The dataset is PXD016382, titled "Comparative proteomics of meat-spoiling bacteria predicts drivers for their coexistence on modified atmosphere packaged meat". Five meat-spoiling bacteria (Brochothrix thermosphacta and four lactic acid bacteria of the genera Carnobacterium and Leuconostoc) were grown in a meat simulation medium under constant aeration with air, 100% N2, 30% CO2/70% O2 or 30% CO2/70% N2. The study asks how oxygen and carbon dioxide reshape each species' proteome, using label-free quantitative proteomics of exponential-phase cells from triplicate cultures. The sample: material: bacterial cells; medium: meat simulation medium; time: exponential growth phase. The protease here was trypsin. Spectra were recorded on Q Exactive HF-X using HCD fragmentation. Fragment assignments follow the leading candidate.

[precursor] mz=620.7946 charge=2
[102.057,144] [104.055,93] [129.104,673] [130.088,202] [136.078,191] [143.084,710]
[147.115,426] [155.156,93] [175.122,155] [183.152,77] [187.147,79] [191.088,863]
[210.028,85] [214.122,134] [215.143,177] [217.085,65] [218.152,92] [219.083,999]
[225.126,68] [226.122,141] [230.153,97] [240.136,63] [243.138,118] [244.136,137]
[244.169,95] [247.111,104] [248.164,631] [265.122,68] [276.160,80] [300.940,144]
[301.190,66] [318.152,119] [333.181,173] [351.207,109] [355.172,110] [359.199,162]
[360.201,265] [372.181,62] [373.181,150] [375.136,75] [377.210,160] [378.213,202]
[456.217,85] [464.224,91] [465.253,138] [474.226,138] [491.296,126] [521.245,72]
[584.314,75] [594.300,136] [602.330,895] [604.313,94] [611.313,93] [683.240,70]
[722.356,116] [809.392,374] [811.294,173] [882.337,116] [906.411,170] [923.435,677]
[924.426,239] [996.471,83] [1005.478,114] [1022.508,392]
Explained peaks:
y1: 147.115
y3: 351.207
y4: 465.253
y5: 594.300
y6: 722.356
y7: 809.392
y8: 923.435
y9: 1022.508
b2: 219.083
b3: 318.152
y1-18: 129.104
y1-17: 130.088
y8-17: 906.411
y9-17: 1005.478
a2: 191.088
immonium E: 102.057
immonium M: 104.055
Call: SMVNSQENGFK 99%
Molecular formula: C51H81N15O19S
Calculated monoisotopic mass: 1239.5554 Da
Organism: Brochothrix thermosphacta